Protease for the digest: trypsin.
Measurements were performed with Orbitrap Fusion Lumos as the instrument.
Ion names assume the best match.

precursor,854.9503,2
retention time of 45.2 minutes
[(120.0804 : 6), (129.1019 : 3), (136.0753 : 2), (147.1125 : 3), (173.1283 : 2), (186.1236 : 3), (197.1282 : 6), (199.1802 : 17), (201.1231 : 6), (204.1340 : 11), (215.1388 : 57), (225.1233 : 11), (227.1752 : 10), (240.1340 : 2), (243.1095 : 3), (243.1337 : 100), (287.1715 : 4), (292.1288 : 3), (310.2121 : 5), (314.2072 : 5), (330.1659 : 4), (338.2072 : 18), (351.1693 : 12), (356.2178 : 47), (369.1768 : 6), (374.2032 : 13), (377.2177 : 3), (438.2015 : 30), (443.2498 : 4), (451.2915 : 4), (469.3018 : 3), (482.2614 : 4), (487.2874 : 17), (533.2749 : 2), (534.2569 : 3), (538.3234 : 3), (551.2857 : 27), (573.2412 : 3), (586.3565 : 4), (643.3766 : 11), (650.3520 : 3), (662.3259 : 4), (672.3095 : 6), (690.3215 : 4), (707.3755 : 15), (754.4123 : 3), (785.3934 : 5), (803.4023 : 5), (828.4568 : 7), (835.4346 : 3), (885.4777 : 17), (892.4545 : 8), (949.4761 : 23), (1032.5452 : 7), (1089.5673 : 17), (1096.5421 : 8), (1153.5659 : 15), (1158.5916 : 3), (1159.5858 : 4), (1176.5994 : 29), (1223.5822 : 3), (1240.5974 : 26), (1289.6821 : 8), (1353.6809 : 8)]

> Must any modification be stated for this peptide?
Yes. To report: oxidation on M15.

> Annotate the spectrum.
147.1125 = y1 +K, 204.1340 = y2 +G, 351.1693 = y3 +M(+15.99), 438.2015 = y4 +S, 551.2857 = y5 +L, 650.3520 = y6 +V, 707.3755 = y7 +G, 835.4346 = y8 +Q, 892.4545 = y9 +G, 949.4761 = y10 +G, 1096.5421 = y11 +F, 1153.5659 = y12 +G, 1240.5974 = y13 +S, 1353.6809 = y14 +I, 243.1337 = b2 +EI, 356.2178 = b3 +I, 469.3018 = b4 +I, 129.1019 = y1-H2O, 186.1236 = y2-H2O, 287.1715 = y3-CH4SO, 374.2032 = y4-CH4SO, 487.2874 = y5-CH4SO, 533.2749 = y5-H2O, 534.2569 = y5-NH3, 586.3565 = y6-CH4SO, 643.3766 = y7-CH4SO, 828.4568 = y9-CH4SO, 885.4777 = y10-CH4SO, 1032.5452 = y11-CH4SO, 1089.5673 = y12-CH4SO, 1176.5994 = y13-CH4SO, 1223.5822 = y13-NH3, 1289.6821 = y14-CH4SO, 225.1233 = b2-H2O, 338.2072 = b3-H2O, 451.2915 = b4-H2O, 538.3234 = b5-H2O, 215.1388 = a2, 173.1283 = internal IS-CO, 199.1802 = internal II-CO, 201.1231 = internal IS, 227.1752 = internal II, 243.1095 = internal GGQ, 292.1288 = internal SGF, 314.2072 = internal IIS, 120.0804 = imm(F)

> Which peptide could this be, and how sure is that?
EIIISGFGGQGVLSM(+15.99)GK
Chance of being right: 0.99

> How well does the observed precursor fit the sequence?
Compared with the calculated m/z (854.9506), the error amounts to -0.3 ppm.